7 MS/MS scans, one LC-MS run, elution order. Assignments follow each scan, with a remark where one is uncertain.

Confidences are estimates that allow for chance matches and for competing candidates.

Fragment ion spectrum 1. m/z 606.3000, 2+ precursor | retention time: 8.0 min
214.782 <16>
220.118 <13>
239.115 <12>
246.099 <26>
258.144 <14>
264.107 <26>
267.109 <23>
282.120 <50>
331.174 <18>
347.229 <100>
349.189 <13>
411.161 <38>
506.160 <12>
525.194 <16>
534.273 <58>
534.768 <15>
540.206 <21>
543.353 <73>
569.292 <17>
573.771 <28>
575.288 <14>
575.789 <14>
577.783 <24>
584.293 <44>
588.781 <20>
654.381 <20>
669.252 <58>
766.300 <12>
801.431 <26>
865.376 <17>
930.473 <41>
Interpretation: GSHEEEPVK(+72.02)K
Confidence in the match: 0.80
Alternatives: GSHEEEPVKK(+72.02) [0.10]
The fragments leave the site open.
Interpreted peaks for the first candidate:
- y2, 347.229
- y4, 543.353
- b6, 669.252
- y8++, 534.273
- b3, 282.120
- y7, 930.473
- b4, 411.161
- b3-H2O, 264.107
- y6, 801.431
- y9++, 577.783
- internal HE, 267.109
- b5, 540.206
- y5-H2O, 654.381
- b8, 865.376
- internal HEEE, 525.194
- internal HE-CO, 239.115
- b7, 766.300

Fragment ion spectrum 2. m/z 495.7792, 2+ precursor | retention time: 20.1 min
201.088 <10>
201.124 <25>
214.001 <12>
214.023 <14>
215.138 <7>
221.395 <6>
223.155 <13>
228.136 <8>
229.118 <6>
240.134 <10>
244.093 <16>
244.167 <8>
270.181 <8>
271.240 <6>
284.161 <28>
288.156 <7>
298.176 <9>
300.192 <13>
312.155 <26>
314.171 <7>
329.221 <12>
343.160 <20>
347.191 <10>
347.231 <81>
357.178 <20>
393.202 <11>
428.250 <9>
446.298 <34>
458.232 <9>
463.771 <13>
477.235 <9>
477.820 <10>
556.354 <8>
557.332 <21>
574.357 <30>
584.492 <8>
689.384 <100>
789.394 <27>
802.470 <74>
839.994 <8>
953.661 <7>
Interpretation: STLDQVK(+72.02)K
Confidence in the match: 0.60
Alternatives: STLDQVKK(+72.02) [0.15]; anything else [0.25]
The fragments leave the site open.
Interpreted peaks for the first candidate:
- y5, 689.384
- y2, 347.231
- y6, 802.470
- y3, 446.298
- y4, 574.357
- b3-H2O, 284.161
- internal LD-CO, 201.124
- y4-NH3, 557.332
- internal LDQ, 357.178
- internal DQV, 343.160
- internal DQ, 244.093
- internal VK(+72.02), 300.192
- y2-H2O, 329.221
- internal QVK(+72.02), 428.250
- internal QV, 228.136
- internal TL, 215.138
- internal LD, 229.118

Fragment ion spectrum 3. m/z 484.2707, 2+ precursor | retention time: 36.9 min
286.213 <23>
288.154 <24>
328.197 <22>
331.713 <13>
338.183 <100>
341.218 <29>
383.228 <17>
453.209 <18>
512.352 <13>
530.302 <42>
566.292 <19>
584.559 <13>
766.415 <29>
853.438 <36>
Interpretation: LSK(+72.02)LDYR as its M+1 isotope
Confidence in the match: 0.90
Share of listed intensity explained: 61%; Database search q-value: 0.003
Interpreted peaks:
- y2, 338.183
- y6, 853.438
- y5, 766.415
- internal SK(+72.02), 288.154
- y4, 566.292
- y3, 453.209
- b3-H2O, 383.228

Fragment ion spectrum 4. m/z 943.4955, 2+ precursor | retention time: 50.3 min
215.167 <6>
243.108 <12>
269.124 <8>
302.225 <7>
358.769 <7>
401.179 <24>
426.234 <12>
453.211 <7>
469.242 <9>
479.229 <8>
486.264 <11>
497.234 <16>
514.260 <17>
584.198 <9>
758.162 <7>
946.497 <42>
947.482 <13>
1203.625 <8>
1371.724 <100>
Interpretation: GTQNIPAGK(+72.02)PSLQTSSAR as its M+1 isotope
Confidence in the match: 0.40
Alternatives: anything else [0.60]
Interpreted peaks:
- y13, 1371.724
- y9, 946.497
- b4, 401.179
- b5, 514.260
- b5-NH3, 497.234
- internal QN, 243.108
- internal PAGK(+72.02), 426.234
- a5, 486.264
- y11, 1203.625
- b3-H2O, 269.124

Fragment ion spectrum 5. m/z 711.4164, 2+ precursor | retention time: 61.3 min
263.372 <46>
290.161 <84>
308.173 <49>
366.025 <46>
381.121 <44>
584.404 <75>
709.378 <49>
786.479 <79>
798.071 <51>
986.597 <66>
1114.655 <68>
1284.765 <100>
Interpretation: HGLQSLGK(+72.02)VAIAR
Confidence in the match: 0.40
Alternatives: anything else [0.60]
Interpreted peaks:
- y12, 1284.765
- b3-H2O, 290.161
- y7, 786.479
- y10, 1114.655
- y9, 986.597
- b3, 308.173

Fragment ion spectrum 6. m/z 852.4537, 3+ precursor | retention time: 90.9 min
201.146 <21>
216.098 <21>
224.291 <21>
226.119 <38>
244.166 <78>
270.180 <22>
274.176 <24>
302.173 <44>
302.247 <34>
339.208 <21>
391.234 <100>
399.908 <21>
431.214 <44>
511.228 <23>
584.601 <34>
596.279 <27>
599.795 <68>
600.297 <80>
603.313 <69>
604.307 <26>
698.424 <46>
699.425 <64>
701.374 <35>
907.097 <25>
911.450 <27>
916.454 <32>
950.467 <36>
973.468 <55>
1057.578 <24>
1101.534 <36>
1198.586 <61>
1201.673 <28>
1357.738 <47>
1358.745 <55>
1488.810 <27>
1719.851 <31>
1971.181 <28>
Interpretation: K(+72.02)TELLPHPGALGAPGAGGGGAAPDFPK
Confidence in the match: 0.40
Alternatives: anything else [0.60]
Interpreted peaks:
- y3, 391.234
- y14++ isotope, 600.297
- y2, 244.166
- y5, 603.313
- y14++, 599.795
- y14, 1198.586
- y11, 973.468
- b13 isotope, 1358.745
- b13, 1357.738
- b2, 302.173
- b3, 431.214
- internal PGA, 226.119
- y13, 1101.534
- y10, 916.454
- a2, 274.176

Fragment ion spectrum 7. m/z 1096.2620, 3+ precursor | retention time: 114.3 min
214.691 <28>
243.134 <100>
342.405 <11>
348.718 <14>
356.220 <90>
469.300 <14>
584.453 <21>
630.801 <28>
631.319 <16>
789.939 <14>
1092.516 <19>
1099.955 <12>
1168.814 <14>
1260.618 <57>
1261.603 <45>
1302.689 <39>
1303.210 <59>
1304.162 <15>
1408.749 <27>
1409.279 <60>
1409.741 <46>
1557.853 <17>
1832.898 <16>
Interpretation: LELLPDPLLRPSPLLATGQPAGSEDLTK(+72.02)DR as its M+2 isotope
Confidence in the match: 0.35
Alternatives: LELLPDPLLRPSPLLATGQ(+0.98)PAGSEDLTK(+72.02)DR as its M+1 isotope [0.05]; anything else [0.60]
A deamidated peptide is hard to tell from a heavier isotope of the unmodified one.
Interpreted peaks for the first candidate:
- b2, 243.134
- b3, 356.220
- y11, 1260.618
- y24++, 1302.689
- y11++, 630.801
- y26++, 1408.749
- y9, 1092.516
- b4, 469.300

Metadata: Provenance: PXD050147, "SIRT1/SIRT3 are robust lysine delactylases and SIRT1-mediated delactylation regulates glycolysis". Source species: Homo sapiens. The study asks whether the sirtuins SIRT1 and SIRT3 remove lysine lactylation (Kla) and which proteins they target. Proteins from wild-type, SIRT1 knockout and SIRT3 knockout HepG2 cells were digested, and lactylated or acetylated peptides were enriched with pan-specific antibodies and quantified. The sample: strain: HepG2; material: cells; health: hepatoblastoma; genotype: SIRT1 knockout; extract: lysine lactylation peptide enrichment (pan anti-Kla). Protein cleavage by trypsin. The measurements used Q Exactive HF as the mass spectrometer and HCD for fragmentation.